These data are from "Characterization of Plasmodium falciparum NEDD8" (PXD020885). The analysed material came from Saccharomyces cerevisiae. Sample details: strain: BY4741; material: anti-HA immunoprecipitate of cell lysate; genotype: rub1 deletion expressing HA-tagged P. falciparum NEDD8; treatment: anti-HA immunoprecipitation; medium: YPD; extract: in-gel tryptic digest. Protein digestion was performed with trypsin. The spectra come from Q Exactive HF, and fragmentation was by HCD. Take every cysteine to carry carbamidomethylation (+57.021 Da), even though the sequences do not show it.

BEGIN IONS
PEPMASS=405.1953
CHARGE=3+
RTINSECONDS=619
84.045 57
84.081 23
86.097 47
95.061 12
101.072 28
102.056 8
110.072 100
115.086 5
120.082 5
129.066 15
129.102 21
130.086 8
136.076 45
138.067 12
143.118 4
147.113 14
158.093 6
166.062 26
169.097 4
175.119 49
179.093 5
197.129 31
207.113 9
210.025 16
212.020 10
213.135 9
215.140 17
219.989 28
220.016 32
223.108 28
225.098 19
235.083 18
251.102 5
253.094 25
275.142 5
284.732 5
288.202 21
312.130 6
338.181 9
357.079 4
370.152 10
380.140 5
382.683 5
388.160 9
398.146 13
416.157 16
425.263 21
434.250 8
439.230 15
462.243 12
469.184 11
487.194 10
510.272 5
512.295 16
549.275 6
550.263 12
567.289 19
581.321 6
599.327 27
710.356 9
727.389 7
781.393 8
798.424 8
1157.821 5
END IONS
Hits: {"(fo)-HSYAQSSHIR": "80%", "HS(fo)YAQSSHIR": "10%"}
The fragments leave the site open.
Precursor neutral mass: 1212.564 Da
Fragment assignments (top candidate):
- 84.045: imm(Q-NH3)
- 86.097: imm(L/I)
- 101.072: imm(Q)
- 110.072: imm(H)
- 136.076: imm(Y)
- 138.067: a1
- 158.093: y1-NH3
- 166.062: b1
- 175.119: y1
- 213.135: y3++
- 223.108: internal SY-CO
- 225.098: a2
- 235.083: b2-H2O
- 251.102: internal SY
- 253.094: b2
- 288.202: y2
- 312.130: internal SSH
- 338.181: internal SHI
- 388.160: a3
- 398.146: b3-H2O
- 416.157: b3
- 425.263: y3
- 469.184: b4-H2O
- 487.194: b4
- 512.295: y4
- 581.321: y5-H2O
- 599.327: y5
- 710.356: y6-NH3
- 727.389: y6
- 781.393: y7-NH3
- 798.424: y7